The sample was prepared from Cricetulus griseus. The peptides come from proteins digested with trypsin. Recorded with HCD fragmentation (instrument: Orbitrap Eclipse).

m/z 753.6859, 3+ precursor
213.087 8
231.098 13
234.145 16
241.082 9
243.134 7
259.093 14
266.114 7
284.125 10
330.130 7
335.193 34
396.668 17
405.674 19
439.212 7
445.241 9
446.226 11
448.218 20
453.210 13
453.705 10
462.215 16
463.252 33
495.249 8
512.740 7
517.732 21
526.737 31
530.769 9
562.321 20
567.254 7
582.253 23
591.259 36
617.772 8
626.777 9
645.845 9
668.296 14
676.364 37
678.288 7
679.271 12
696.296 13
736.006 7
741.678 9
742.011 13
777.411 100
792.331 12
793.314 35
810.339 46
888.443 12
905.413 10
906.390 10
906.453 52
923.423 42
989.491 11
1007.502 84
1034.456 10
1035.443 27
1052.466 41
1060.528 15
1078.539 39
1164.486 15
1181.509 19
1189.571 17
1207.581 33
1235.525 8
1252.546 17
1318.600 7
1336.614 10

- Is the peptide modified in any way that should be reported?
  No.

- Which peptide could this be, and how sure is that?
  * QTEHAENLEEATETNVQTSK [99%]

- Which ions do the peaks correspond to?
  777.41 -> y7, 1007.50 -> y9, 906.45 -> y8, 810.34 -> b7, 923.42 -> b8, 1052.47 -> b9, 1078.54 -> y10, 676.36 -> y6, 591.26 -> b10++, 793.31 -> b7-NH3, 335.19 -> y3, 463.25 -> y4, 1207.58 -> y11, 526.74 -> b9++, 1035.44 -> b9-NH3, 582.25 -> b10-H2O++, 517.73 -> b9-H2O++, 562.32 -> y5, 405.67 -> b7++, 1181.51 -> b10, 1252.55 -> b11, 1189.57 -> y11-H2O, 396.67 -> b7-H2O++, 462.22 -> b8++, 234.15 -> y2, 1164.49 -> b10-NH3, 1060.53 -> y10-H2O, 259.09 -> internal EE, 668.30 -> b12-H2O++, 231.10 -> internal TE, 453.21 -> b8-H2O++, 696.30 -> b6, 679.27 -> b6-NH3, 888.44 -> y8-H2O, 446.23 -> y4-NH3, 989.49 -> y9-H2O, 453.71 -> b8-NH3++, 1034.46 -> b9-H2O, 1336.61 -> y12, 905.41 -> b8-H2O, 906.39 -> b8-NH3, 626.78 -> b11++, 530.77 -> y10-H2O++, 445.24 -> y4-H2O, 241.08 -> internal EE-H2O, 495.25 -> y9-H2O++, 213.09 -> b2-NH3, 617.77 -> b11-H2O++, 1235.53 -> b11-NH3, 567.25 -> b5, 330.13 -> internal EEA, 678.29 -> b6-H2O, 243.13 -> internal LE

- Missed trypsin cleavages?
  Count: 0.